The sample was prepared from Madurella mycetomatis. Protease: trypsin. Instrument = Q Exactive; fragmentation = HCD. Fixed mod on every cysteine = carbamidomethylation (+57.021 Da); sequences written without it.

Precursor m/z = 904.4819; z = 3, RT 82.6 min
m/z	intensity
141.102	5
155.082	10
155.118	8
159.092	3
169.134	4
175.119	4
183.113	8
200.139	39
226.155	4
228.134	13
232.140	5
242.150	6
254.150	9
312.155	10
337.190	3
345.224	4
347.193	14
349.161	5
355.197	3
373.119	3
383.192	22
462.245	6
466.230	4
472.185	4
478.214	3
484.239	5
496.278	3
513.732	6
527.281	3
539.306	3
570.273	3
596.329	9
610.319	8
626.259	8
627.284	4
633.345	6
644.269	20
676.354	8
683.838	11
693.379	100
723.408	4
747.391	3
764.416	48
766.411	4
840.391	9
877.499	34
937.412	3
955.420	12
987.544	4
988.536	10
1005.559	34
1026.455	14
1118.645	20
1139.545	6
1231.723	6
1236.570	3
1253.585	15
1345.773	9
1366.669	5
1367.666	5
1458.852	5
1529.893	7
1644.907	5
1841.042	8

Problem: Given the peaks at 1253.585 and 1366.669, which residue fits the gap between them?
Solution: Observed difference: 113.084. Matching residue: leucine or isoleucine (L/I). Residue mass: 113.084.

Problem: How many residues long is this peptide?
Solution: Peptide length = 26 residues.

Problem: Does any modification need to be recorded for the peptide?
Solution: No, none to report.

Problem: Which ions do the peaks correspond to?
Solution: 175.119 y1 +R | 232.140 y2 +G | 345.224 y3 +L | 539.306 y5 +GH | 596.329 y6 +G | 693.379 y7 +P | 347.193 y7^2 | 764.416 y8 +A | 877.499 y9 +L | 1005.559 y10 +Q | 1118.645 y11 +L | 1231.723 y12 +L | 1345.773 y13 +N | 1458.852 y14 +L | 1529.893 y15 +A | 1644.907 y16 +D | 1841.042 y18 +PV | 228.134 b2 +NI | 610.319 b6 | 1253.585 b12 | 1366.669 b13 +L | 676.354 y7-NH3 | 747.391 y8-NH3 | 988.536 y10-NH3 | 200.139 a2 | 155.082 int PG | 242.150 int LQ | 254.150 int PGV | 312.155 int PVD | 349.161 int PGGH | 383.192 int PGVE | 462.245 int PGGHL | 472.185 int CPVD | 484.239 int PGVET | 496.278 int PVDAL | 644.269 int PGVETC | 1367.666 b13 isotope

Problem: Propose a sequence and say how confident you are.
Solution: NIPGVETCPVDALNLLQLAPGGHLGR
Estimated probability: 99%